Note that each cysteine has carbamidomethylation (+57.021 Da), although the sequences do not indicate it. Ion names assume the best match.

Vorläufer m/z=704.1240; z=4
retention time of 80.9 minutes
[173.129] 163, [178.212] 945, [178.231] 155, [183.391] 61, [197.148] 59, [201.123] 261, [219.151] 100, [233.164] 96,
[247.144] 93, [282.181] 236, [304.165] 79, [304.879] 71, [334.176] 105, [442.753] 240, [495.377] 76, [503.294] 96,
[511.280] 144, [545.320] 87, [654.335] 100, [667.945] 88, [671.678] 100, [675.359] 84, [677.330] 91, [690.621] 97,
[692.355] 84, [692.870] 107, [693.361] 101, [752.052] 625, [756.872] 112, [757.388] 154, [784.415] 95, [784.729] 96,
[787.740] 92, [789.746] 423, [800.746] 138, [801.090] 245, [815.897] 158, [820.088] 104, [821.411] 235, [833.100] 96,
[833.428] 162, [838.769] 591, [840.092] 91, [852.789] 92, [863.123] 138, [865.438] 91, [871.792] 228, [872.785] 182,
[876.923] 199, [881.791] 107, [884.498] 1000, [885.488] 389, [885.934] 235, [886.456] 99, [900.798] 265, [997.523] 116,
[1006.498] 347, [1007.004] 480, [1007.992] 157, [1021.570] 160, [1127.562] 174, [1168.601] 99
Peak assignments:
545.320: y4
884.498: y7
442.753: y7^2+
1021.570: y8
511.280: y8^2+
692.355: y11^2+
756.872: y12^2+
821.411: y13^2+
1006.498: y15^2+
1127.562: y16^2+
752.052: y16^3+
789.746: y17^3+
838.769: y18^3+
871.792: y19^3+
900.798: y20^3+
201.123: b2
876.923: y14-NH3^2+
282.181: b3-H2O
173.129: a2
219.151: internal VF-CO
247.144: internal VF
334.176: internal SVF
503.294: internal FLK(+114.04)
1007.004: y15^2+ isotope
Proposed sequence: LSVFLK(+114.04)K(+114.04)QEESQFHPLEWLAR
Certainty: highly likely
Alternatives: -
Chemical formula: C129H197N35O36 | Calculated monoisotopic mass: 2812.4660 Da | Precursor error: +0.3 ppm | Explained intensity: 54% | From protein: E3 ubiquitin-protein ligase RNF213 (RNF213, Q63HN8) | Taxon: Homo sapiens | Measured neutral mass: 2812.467 Da | Residues whose order the peaks leave open: K7-Q8, S11-F13, P15-E17, W18-R21

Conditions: The material is from Homo sapiens. For digestion, trypsin was used. Which instrument and fragmentation? Orbitrap Fusion Lumos and HCD.